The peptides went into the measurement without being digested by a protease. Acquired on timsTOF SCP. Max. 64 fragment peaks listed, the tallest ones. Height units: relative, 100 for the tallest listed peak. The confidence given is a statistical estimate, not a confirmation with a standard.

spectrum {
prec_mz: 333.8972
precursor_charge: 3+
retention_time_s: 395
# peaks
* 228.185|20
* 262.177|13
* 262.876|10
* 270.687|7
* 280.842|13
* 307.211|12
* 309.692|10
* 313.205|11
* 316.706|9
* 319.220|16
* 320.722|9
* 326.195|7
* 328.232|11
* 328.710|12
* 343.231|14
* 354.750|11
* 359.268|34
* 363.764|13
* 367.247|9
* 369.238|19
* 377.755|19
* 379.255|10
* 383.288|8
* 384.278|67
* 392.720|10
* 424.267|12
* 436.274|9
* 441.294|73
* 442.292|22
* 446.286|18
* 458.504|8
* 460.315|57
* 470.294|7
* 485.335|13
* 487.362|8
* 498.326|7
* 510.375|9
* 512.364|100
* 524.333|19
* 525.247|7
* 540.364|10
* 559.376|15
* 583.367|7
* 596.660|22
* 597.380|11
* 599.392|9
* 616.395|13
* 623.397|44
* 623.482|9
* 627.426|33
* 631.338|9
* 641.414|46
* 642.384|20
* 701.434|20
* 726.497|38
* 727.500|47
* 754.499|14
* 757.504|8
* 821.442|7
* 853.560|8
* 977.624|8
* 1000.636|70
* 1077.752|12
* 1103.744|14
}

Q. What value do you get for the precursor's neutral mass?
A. Neutral mass: 998.670 Da; formula: (m/z − 1.00728) × 3.

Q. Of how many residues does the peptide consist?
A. 9 residues.

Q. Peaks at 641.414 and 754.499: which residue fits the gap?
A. The gap is 113.085, which matches leucine or isoleucine (L/I), residue mass 113.084.

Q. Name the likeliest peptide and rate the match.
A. RVKGVTIVK (confident)

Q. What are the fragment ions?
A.
ion	m/z
y3 +IVK	359.268
y4 +T	460.315
y5 +V	559.376
y6 +G	616.395
b3 +RVK	384.278
b4 +G	441.294
b5 +V	540.364
b5++	270.687
b6 +T	641.414
b7 +I	754.499
b7++	377.755
b8 +V	853.560
y6-NH3	599.392
y7-H2O	726.497
b3-NH3	367.247
b4-NH3	424.267
b5-NH3++	262.177
b6-H2O	623.397
b7-NH3++	369.238
a2	228.185
a5	512.364
b4 13C	442.292

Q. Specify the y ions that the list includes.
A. y3, y4, y5 and y6.